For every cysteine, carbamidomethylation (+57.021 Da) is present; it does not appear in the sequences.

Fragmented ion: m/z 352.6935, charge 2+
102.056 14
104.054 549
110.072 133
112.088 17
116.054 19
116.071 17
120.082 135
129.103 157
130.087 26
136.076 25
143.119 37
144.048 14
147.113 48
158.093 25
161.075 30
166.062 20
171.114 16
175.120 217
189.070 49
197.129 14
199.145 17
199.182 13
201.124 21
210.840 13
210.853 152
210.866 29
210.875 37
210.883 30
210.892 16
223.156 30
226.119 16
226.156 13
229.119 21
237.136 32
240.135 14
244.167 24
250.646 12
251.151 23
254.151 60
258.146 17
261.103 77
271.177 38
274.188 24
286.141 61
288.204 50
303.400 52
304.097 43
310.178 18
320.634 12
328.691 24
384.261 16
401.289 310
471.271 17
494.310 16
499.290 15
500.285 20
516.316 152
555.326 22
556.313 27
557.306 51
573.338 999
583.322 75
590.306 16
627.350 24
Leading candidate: MGIGQAK
Probability: 65%
Other contenders: another sequence or form (prob. 35%)
Fragment ions: 104.054 is imm. M, 129.103 is y_1-H2O, 130.087 is y_1-NH3, 143.119 is int. GI-CO, 147.113 is y_1, 161.075 is a_2, 171.114 is int. GI, 189.070 is b_2, 201.124 is y_2-NH3, 499.290 is y_5-NH3, 516.316 is y_5, 556.313 is y_6-NH3, 573.338 is y_6

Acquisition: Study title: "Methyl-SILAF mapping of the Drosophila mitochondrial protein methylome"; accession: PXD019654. Origin (species): Drosophila melanogaster. The study maps mitochondrial protein methylation in Drosophila larvae using stable isotope labelling of amino acids in flies (methyl-SILAF) on holidic food. These runs appear to test whether folate species contribute methyl groups to proteins: larvae were fed heavy-labelled serine and total lysates were compared with a background run. The peptides come from proteins digested with trypsin. Method used for fragmentation: HCD.